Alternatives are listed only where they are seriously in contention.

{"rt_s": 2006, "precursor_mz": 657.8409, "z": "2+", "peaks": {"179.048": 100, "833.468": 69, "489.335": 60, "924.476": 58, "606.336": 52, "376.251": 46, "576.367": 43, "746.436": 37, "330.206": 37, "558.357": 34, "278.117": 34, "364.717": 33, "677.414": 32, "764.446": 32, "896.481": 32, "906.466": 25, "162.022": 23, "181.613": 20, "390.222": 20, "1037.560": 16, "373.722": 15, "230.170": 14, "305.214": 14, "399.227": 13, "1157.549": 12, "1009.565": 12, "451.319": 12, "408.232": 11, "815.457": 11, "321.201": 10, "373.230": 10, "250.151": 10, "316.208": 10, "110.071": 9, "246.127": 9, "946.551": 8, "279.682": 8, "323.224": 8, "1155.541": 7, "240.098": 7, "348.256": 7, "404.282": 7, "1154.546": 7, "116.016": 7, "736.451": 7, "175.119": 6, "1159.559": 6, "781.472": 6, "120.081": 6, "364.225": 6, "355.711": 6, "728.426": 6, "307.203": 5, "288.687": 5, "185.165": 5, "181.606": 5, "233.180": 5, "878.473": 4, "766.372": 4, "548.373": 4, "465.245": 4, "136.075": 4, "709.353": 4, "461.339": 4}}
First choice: [TMTpro]-ALSTSC[Carbamidomethyl]LVC[Carbamidomethyl], 99%
Formula: C48[13C]7H96N12[15N]2O18S2 | Theoretical neutral mass: 1313.6644 Da | Precursor error: +2.2 ppm | Backbone bonds with an ion: 8 of 8 | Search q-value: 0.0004 | Protein: Retinoic acid-induced protein 1 (RAI1, Q7Z5J4) | Position in protein: 1679-1687 | Specificity: one end was not made by the enzyme | Order taken from the database: none
Interpreted peaks: y1+ (179.048), y2+ (278.117), tag ion (305.214), a1+ (348.256), b1+ (376.251), a2+ (461.339), b2+ (489.335), a3+ (548.373), b3-H2O+ (558.357), b3+ (576.367), b4+ (677.414), a5+ (736.451), b5-H2O+ (746.436), b5+ (764.446), a6+ (896.481), b6-H2O+ (906.466), b6+ (924.476), a7+ (1009.565), b7+ (1037.560)

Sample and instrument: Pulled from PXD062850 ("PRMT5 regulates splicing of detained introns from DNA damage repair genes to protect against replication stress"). Biological source: Homo sapiens. Recorded for this sample: material: Merkel cell carcinoma cells. The enzyme used for digestion was trypsin. Tandem mass spectra were obtained on Orbitrap Eclipse by means of HCD fragmentation.